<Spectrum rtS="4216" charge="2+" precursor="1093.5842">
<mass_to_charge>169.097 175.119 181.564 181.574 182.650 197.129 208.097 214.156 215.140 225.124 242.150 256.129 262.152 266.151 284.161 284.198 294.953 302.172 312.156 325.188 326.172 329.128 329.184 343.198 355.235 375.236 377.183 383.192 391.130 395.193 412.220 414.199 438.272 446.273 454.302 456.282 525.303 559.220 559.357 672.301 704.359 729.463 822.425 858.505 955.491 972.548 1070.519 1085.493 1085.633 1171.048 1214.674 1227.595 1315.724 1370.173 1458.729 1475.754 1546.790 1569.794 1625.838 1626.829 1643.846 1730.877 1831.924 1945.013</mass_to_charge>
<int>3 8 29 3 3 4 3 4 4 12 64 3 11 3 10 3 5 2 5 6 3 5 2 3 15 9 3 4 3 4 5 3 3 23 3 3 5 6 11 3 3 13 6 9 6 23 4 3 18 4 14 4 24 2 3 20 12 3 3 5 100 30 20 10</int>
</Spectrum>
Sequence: LQLTSPAC[Carbamidomethyl]TEINEK[Acetyl]IALSR
Match probability: 99%
PTMs: carbamidomethylation on C8 and acetylation on K14; Chemical formula: C93H160N26O32S; Calculated monoisotopic mass: 2185.1413 Da; Share of listed intensity explained: 84%; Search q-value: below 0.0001; From protein: Eukaryotic translation initiation factor 2 subunit gamma (GCD11, P32481); Stretches of unproven order: L1-Q2
Peak identities: 169.10 [int PA], 175.12 [y1], 197.13 [int LT-H2O], 214.16 [a2], 215.14 [int LT], 225.12 [b2-NH3], 242.15 [b2], 256.13 [int SPA], 262.15 [y2], 284.16 [int LTS-H2O], 284.20 [int K[Acetyl]I], 302.17 [int LTS], 325.19 [int QLT-H2O], 329.13 [int PAC[Carbamidomethyl]], 343.20 [int QLT], 355.24 [b3], 375.24 [y3], 391.13 [int C[Carbamidomethyl]TE], 414.20 [int NEK[Acetyl]], 438.27 [b4-H2O], 446.27 [y4], 456.28 [b4], 525.30 [b5-H2O], 559.22 [int PAC[Carbamidomethyl]TE], 559.36 [y5], 672.30 [int PAC[Carbamidomethyl]TEI], 729.46 [y6], 822.43 [y14(2+)], 858.51 [y7], 972.55 [y8], 1085.63 [y9], 1214.67 [y10], 1315.72 [y11], 1458.73 [y12-NH3], 1475.75 [y12], 1546.79 [y13], 1625.84 [y14-H2O], 1626.83 [y14-NH3], 1643.85 [y14], 1730.88 [y15], 1831.92 [y16], 1945.01 [y17]

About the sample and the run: Organism(s): Saccharomyces cerevisiae. Sample details: material: cells; medium: medium lacking leucine and uracil. enzyme=trypsin. Instrument: Orbitrap Eclipse; fragmentation: HCD.